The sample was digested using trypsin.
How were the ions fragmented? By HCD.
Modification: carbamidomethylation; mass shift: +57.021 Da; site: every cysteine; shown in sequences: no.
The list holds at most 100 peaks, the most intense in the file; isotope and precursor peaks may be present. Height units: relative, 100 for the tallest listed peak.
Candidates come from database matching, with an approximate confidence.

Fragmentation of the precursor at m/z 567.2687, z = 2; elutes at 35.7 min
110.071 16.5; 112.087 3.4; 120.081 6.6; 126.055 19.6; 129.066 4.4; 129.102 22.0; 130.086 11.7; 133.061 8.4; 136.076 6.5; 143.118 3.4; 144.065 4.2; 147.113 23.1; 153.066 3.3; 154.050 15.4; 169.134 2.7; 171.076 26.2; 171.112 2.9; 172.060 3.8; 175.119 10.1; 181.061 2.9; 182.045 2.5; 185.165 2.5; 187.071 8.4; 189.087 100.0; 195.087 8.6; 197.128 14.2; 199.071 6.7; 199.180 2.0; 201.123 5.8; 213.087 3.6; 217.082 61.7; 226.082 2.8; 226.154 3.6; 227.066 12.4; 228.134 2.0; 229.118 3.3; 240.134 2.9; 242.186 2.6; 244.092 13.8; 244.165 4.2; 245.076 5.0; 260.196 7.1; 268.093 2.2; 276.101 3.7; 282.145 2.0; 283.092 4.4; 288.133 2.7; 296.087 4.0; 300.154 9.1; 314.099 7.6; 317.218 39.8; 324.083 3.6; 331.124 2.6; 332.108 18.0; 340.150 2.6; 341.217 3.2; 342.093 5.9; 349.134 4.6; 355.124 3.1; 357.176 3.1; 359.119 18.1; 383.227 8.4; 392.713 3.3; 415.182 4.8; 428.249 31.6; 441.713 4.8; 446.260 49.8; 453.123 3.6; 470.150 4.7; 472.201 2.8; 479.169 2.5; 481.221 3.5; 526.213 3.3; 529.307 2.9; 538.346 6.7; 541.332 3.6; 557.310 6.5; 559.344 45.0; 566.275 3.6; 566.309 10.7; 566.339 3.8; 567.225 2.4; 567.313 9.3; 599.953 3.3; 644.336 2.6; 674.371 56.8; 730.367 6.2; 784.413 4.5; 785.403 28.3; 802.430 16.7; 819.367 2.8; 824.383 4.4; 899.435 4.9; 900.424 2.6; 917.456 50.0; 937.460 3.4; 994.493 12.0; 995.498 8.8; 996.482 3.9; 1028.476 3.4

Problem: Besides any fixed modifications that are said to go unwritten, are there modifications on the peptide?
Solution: The answer is yes: deamidation on Q7.

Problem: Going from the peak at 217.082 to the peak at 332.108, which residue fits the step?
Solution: Gap 115.026: aspartate (D), residue mass 115.027.

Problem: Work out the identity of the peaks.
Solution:
| m/z | ion |
|---|---|
| 147.11 | y1 |
| 260.20 | y2 |
| 317.22 | y3 |
| 446.26 | y4 |
| 559.34 | y5 |
| 674.37 | y6 |
| 802.43 | y7 |
| 917.46 | y8 |
| 217.08 | b2 |
| 332.11 | b3 |
| 129.10 | y1-H2O |
| 130.09 | y1-NH3 |
| 242.19 | y2-H2O |
| 428.25 | y4-H2O |
| 784.41 | y7-H2O |
| 785.40 | y7-NH3 |
| 392.71 | y7-H2O(2+) |
| 900.42 | y8-NH3 |
| 199.07 | b2-H2O |
| 314.10 | b3-H2O |
| 189.09 | a2 |
| 143.12 | int GL-CO |
| 171.11 | int GL |
| 187.07 | int Q(deam)G |
| 201.12 | int DL-CO |
| 227.07 | int ED-H2O |
| 229.12 | int DL |
| 244.09 | int DQ |
| 245.08 | int ED |
| 300.15 | int LQ(deam)G |
| 357.18 | int QDL |
| 359.12 | int DQD |
| 415.18 | int DLQ(deam)G |
| 472.20 | int DQDL |

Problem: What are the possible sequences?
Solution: SEDQDLQ(deam)GLK (confidence 99%)